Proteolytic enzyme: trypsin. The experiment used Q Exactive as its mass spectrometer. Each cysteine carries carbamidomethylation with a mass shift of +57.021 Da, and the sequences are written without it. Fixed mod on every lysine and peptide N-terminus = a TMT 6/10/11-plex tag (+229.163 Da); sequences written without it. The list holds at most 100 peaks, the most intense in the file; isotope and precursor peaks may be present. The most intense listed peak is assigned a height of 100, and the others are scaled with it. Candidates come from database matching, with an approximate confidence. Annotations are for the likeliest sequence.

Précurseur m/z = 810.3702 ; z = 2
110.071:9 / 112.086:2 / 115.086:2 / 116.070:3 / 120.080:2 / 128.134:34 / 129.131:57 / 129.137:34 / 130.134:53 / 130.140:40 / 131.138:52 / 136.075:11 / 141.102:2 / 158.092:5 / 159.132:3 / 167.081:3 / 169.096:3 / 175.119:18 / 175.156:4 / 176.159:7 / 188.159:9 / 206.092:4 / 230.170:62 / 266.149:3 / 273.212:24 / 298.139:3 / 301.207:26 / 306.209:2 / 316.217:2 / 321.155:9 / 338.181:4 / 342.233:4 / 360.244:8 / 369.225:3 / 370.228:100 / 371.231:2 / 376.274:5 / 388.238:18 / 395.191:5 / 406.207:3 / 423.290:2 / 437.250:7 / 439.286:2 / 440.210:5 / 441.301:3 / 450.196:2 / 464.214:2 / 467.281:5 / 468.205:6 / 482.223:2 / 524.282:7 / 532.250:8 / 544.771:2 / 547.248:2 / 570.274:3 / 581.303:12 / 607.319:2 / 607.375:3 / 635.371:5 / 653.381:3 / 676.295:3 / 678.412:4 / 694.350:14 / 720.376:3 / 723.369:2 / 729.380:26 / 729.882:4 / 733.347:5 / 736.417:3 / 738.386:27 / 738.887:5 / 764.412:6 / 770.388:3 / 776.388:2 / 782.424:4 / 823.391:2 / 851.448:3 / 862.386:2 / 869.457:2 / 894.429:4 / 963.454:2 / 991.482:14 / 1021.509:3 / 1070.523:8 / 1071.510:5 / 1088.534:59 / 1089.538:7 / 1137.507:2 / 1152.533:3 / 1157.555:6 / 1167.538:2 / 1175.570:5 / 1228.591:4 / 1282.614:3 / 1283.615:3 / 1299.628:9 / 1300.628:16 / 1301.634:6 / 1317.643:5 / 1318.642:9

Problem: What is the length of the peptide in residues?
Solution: Residue count: 12.

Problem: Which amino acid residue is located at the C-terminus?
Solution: Arginine, symbol R.

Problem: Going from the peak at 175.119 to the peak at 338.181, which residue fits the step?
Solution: Peak-to-peak difference 163.062; matches tyrosine (Y), residue mass 163.063.

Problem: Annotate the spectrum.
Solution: 175.12 = y1; 338.18 = y2; 437.25 = y3; 524.28 = y4; 1152.53 = y10; 301.21 = b1; 468.21 = b2; 733.35 = b5; 862.39 = b6; 158.09 = y1-NH3; 321.16 = y2-NH3; 607.32 = y5-CH4SO; 694.35 = y6-CH4SO; 823.39 = y7-CH4SO; 894.43 = y8-CH4SO; 991.48 = y9-CH4SO; 1088.53 = y10-CH4SO; 370.23 = b2-H3PO4; 450.20 = b2-H2O; 467.28 = b3-H3PO4; 547.25 = b3-H2O; 635.37 = b5-H3PO4; 764.41 = b6-H3PO4; 851.45 = b7-H3PO4; 273.21 = a1; 440.21 = a2; 266.15 = internal PPA; 298.14 = internal PAE; 395.19 = internal PPAE; 482.22 = internal PPAES; 112.09 = immonium R-NH3; 136.08 = immonium Y; 230.17 = tag ion; 128.13 = tag reporter; 129.13 = tag reporter; 129.14 = tag reporter; 130.13 = tag reporter; 130.14 = tag reporter; 131.14 = tag reporter; 371.23 = b2-H3PO4 13C; 1089.54 = y10-CH4SO 13C

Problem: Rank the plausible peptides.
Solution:
  AS[Phospho]PPAESM[Oxidation]SVYR [secure, 99%]

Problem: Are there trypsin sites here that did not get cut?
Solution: No.

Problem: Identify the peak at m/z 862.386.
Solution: The peak at m/z 862.386 comes from b6, that is, the first 6 residues (ASPPAE), charge 1+.